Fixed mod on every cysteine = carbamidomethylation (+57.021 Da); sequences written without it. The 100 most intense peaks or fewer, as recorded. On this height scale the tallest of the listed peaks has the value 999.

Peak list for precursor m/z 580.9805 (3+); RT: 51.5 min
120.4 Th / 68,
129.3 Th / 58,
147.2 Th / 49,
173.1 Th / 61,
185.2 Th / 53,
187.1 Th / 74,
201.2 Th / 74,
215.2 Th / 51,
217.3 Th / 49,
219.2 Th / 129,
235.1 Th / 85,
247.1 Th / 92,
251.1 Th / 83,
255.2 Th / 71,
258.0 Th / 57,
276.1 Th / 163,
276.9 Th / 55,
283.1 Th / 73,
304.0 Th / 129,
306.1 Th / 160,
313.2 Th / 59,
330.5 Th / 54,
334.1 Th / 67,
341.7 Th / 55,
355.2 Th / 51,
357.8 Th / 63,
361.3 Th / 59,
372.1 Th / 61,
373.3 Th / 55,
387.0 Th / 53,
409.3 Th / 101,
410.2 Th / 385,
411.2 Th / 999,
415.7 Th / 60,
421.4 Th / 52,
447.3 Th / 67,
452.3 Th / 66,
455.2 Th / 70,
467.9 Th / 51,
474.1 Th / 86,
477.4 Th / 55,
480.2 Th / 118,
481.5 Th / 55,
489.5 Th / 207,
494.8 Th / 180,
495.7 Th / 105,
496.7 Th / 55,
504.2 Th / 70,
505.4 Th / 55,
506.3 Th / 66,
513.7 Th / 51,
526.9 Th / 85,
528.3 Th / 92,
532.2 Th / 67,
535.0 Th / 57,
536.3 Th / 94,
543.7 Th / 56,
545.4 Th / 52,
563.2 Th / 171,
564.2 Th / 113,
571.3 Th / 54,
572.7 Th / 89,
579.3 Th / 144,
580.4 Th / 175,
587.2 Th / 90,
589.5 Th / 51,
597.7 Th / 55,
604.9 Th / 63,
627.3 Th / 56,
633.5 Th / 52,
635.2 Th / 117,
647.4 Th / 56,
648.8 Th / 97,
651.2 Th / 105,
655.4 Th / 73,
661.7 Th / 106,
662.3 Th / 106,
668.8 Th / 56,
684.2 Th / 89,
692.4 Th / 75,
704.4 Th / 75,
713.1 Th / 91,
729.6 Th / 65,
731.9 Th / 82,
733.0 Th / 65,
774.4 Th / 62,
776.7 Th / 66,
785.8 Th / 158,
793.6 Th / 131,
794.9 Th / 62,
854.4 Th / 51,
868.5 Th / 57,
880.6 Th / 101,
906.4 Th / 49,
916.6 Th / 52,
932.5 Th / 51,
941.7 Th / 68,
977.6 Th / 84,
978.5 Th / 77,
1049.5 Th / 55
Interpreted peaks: 147.2 y1, 409.3 y3, 480.2 y4, 692.4 y6, 793.6 y7, 880.6 y8, 977.6 y9, 489.5 y9^2, 247.1 b2, 304.0 b3, 504.2 b5, 635.2 b6, 1049.5 b10, 219.2 a2, 276.1 a3
Likeliest peptide: VFGISMEPSTLVAYVK (prob. 99%)
Theoretical neutral mass: 1739.9168 Da | Error: +1.7 ppm | Share of listed intensity explained: 18% | Bonds covered: 11 of 15 | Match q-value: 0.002 | Observed mass: 1739.920 Da

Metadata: The analysed material came from Arabidopsis thaliana. Sample conditions: treatment: CLE45 peptide; material: roots; dose: 20 nM; time: 3 h treatment; extract: anti-GFP immunoprecipitate, gel lane 15-250 kDa. Digestion of the proteins employed trypsin. Recorded on Orbitrap Fusion. Fragments were measured at unit resolution, so match them within 0.5 m/z.